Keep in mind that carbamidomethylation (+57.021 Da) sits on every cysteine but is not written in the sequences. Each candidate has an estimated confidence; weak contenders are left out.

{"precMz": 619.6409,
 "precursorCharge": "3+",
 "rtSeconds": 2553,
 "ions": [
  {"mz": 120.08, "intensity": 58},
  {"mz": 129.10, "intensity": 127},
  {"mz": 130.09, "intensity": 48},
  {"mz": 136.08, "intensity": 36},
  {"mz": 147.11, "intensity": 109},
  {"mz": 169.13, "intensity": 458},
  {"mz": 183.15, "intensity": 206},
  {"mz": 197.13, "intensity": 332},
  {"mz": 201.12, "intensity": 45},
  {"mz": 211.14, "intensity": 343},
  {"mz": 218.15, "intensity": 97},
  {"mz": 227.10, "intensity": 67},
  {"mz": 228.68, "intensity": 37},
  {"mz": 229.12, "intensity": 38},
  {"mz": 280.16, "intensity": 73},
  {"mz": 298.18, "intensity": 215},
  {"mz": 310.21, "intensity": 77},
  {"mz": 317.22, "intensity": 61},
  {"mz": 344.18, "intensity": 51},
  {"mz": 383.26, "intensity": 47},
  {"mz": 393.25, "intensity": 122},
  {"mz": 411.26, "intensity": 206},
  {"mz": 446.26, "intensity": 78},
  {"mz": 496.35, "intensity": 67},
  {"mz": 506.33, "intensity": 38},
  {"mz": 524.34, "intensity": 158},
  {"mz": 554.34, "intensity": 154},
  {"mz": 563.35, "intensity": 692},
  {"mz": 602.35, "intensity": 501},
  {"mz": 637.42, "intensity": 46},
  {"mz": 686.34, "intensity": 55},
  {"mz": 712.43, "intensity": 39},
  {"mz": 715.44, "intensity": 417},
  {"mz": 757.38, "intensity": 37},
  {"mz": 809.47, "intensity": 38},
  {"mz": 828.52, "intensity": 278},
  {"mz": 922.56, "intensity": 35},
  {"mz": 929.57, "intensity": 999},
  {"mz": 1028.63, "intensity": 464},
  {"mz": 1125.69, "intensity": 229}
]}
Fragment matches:
344.18  y3 +PEV
686.34  b6
757.38  b14^2
229.12  y2-H2O
227.10  b2-NH3
Call: KDVDDLVDDIKDAAPEV, probability 60% / SPLLIETHNMATEAMAK, probability 5%
More than one peptide fits the precursor and some of the fragments.
Measured neutral mass: 1855.901 Da

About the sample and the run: Proteolysis was carried out with trypsin. MS/MS on Q Exactive HF, fragmentation by HCD.